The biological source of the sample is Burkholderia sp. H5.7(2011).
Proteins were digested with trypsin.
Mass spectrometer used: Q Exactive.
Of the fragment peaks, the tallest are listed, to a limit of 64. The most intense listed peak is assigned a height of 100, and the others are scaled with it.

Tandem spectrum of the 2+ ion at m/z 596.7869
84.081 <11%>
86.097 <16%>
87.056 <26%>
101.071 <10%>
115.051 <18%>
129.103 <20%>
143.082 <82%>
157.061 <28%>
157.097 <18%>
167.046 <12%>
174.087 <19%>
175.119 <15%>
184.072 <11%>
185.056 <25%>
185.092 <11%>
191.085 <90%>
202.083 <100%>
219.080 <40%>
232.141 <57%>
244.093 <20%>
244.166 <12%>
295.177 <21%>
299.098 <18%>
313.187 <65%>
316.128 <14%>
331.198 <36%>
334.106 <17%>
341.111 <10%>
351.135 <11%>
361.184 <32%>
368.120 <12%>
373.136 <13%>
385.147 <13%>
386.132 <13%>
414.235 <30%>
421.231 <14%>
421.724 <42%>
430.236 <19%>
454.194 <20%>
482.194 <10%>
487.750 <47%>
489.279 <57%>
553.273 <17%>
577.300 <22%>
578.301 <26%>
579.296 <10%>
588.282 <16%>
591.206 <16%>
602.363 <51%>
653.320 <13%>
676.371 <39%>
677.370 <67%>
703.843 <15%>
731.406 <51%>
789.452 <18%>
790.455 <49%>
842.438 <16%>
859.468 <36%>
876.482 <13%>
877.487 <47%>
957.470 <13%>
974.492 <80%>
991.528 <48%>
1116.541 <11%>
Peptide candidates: {"SMDQEIKEGR": "99%"}
Mass error: +3.2 ppm
Backbone bonds with an ion: 9 of 9
Neutral mass: 1191.559 Da
Order taken from the database: none
Fragment assignments:
191.085	a2
974.492	y8
232.141	y2
489.279	y4
602.363	y5
731.406	y6
487.750	y8 2+
421.724	y7-NH3 2+
219.080	b2
859.468	y7
361.184	y3
244.093	int(DQ)
430.236	y7 2+
553.273	y9 2+
334.106	b3
591.206	b5
86.097	L/I immonium
842.438	y7-NH3
175.119	y1
421.231	y7-H2O 2+
373.136	int(DQE)
957.470	y8-NH3
84.081	K-NH3 immonium
101.071	Q immonium